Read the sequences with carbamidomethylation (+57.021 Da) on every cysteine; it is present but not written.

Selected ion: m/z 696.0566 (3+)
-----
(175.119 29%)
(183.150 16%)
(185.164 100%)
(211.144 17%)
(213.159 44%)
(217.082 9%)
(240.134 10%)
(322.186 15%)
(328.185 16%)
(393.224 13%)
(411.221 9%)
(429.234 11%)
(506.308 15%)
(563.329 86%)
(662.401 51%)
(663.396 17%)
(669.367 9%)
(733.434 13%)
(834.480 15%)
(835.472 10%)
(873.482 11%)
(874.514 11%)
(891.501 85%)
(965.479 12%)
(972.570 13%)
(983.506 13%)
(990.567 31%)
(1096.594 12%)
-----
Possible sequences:
1. VIDTPLAESGIVGTAVGLAFR: 99%
Chemical formula: C94H156N24O29 | Theoretical neutral mass: 2085.1470 Da | Intensity explained: 88% | Cleavages seen: 14 of 20 | From protein: Alpha-ketoacid dehydrogenase subunit beta (NMQ05_09280, A0ACD4B147) | Residues: 53-73 | Precursor neutral mass: 2085.148 Da | Residues the ladder does not order: V1-I2, P5-G10
Fragment matches: y1+ = 175.12; y2+ = 322.19; y3+ = 393.22; y4+ = 506.31; y5+ = 563.33; y6+ = 662.40; y7+ = 733.43; y8+ = 834.48; y9+ = 891.50; y10+ = 990.57; b2+ = 213.16; b3+ = 328.19; b4+ = 429.23; b10+ = 983.51; b11+ = 1096.59; y10-H2O+ = 972.57; b4-H2O+ = 411.22; a2+ = 185.16; internal-PL-CO = 183.15; internal-PL = 211.14; internal-DT = 217.08

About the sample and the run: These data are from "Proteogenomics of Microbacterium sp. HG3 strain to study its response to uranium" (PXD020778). The sample was obtained from Microbacterium sp. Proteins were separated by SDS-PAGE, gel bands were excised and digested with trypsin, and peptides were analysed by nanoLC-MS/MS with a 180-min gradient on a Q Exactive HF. Recorded for this sample: strain: HG3. Peptides were generated by digestion with trypsin. For these measurements the instrument was Q Exactive HF.